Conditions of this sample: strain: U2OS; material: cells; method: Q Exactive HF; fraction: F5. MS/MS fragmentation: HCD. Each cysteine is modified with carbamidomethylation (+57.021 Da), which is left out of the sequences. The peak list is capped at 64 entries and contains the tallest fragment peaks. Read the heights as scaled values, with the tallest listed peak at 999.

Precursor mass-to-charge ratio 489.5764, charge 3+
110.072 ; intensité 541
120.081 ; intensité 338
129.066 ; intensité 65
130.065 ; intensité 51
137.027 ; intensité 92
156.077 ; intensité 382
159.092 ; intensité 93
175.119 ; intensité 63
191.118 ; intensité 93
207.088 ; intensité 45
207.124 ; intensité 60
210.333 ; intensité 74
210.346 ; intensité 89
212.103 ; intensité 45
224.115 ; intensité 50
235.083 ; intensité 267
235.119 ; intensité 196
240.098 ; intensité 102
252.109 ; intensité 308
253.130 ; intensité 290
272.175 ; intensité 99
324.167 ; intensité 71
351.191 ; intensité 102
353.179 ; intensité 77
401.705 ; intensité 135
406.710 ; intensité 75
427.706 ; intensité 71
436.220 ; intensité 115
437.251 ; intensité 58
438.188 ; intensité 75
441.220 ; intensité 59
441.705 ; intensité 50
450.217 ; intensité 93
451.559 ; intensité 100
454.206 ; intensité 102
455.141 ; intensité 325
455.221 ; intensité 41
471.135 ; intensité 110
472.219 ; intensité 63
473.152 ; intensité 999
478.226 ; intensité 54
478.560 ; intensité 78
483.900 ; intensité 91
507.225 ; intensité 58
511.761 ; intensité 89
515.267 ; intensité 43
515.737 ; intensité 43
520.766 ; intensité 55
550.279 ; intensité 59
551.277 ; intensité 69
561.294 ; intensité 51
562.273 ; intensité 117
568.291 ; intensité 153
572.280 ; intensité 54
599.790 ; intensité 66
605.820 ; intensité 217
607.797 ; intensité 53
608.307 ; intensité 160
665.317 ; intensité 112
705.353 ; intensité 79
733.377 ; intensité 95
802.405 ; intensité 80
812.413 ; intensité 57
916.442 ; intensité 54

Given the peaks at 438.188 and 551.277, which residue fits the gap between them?
Taking the difference yields 113.089, in agreement with leucine or isoleucine (L/I), residue mass 113.084.

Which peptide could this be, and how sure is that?
NHWINPHMLAPH (99%)

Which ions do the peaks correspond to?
[(156.077, "y1"), (253.130, "y2"), (324.167, "y3"), (437.251, "y4"), (568.291, "y5"), (705.353, "y6"), (353.179, "y6^2"), (802.405, "y7"), (401.705, "y7^2"), (916.442, "y8"), (515.267, "y9^2"), (608.307, "y10^2"), (451.559, "y11^3"), (252.109, "b2"), (438.188, "b3"), (551.277, "b4"), (665.317, "b5"), (450.217, "b7^2"), (515.737, "b8^2"), (572.280, "b9^2"), (607.797, "b10^2"), (235.119, "y2-H2O"), (599.790, "y10-NH3^2"), (235.083, "b2-NH3"), (441.705, "b7-NH3^2"), (507.225, "b8-NH3^2"), (224.115, "a2"), (483.900, "precursor-NH3^3"), (212.103, "internal-NP"), (550.279, "internal-PHMLA"), (110.072, "imm. H"), (159.092, "imm. W")]